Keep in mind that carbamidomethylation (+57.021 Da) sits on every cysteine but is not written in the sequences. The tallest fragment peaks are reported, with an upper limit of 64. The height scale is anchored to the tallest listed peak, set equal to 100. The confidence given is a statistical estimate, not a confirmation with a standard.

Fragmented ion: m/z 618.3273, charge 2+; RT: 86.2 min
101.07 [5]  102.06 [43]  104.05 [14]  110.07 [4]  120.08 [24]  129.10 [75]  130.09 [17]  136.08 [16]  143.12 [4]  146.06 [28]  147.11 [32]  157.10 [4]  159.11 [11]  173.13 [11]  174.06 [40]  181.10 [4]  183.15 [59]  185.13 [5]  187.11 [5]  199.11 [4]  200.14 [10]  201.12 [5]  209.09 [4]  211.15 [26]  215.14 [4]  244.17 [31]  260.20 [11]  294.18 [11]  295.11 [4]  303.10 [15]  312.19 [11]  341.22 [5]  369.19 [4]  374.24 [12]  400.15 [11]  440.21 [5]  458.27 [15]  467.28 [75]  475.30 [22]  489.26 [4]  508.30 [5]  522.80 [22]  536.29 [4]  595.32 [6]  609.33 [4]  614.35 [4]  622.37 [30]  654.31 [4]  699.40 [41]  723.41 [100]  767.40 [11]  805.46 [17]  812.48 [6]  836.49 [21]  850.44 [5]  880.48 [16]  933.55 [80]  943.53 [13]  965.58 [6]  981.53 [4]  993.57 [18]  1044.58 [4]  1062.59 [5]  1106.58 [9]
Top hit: [+42.0106]-MEPITFTARK - 98%
PTMs: acetylation on the N-terminus
Calculated monoisotopic mass: 1234.6380 Da
Mass error: +1.7 ppm
Explained intensity: 70%
From protein: TBC1 domain family member 1 (TBC1D1, Q86TI0)
Protein positions: 1-10
Precursor neutral mass: 1234.640 Da
Order not shown by the fragments: T7-R9
Fragment matches:
101.07 [5] [?]  102.06 [43] [imm E]  104.05 [14] [imm M]  110.07 [4] [?]  120.08 [24] [imm F]  129.10 [75] [y1-H2O]  130.09 [17] [y1-NH3]  136.08 [16] [?]  143.12 [4] [?]  146.06 [28] [a1]  147.11 [32] [y1]  157.10 [4] [?]  159.11 [11] [?]  173.13 [11] [?]  174.06 [40] [b1]  181.10 [4] [?]  183.15 [59] [internal PI-CO]  185.13 [5] [?]  187.11 [5] [?]  199.11 [4] [?]  200.14 [10] [?]  201.12 [5] [?]  209.09 [4] [?]  211.15 [26] [internal PI]  215.14 [4] [internal IT]  244.17 [31] [?]  260.20 [11] [?]  294.18 [11] [internal PIT-H2O]  295.11 [4] [?]  303.10 [15] [b2]  312.19 [11] [internal PIT]  341.22 [5] [?]  369.19 [4] [?]  374.24 [12] [?]  400.15 [11] [b3]  440.21 [5] [?]  458.27 [15] [y4-NH3]  467.28 [75] [y8 2+]  475.30 [22] [y4]  489.26 [4] [?]  508.30 [5] [?]  522.80 [22] [y9-H2O 2+]  536.29 [4] [?]  595.32 [6] [?]  609.33 [4] [prec-H2O 2+]  614.35 [4] [?]  622.37 [30] [y5]  654.31 [4] [?]  699.40 [41] [?]  723.41 [100] [y6]  767.40 [11] [?]  805.46 [17] [?]  812.48 [6] [?]  836.49 [21] [y7]  850.44 [5] [?]  880.48 [16] [?]  933.55 [80] [y8]  943.53 [13] [?]  965.58 [6] [?]  981.53 [4] [?]  993.57 [18] [?]  1044.58 [4] [y9-H2O]  1062.59 [5] [y9]  1106.58 [9] [?]

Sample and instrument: Origin (species): Homo sapiens. Sample details: method: Q Exactive, LC-MS/MS. The protease here was trypsin. Spectra were acquired by HCD fragmentation.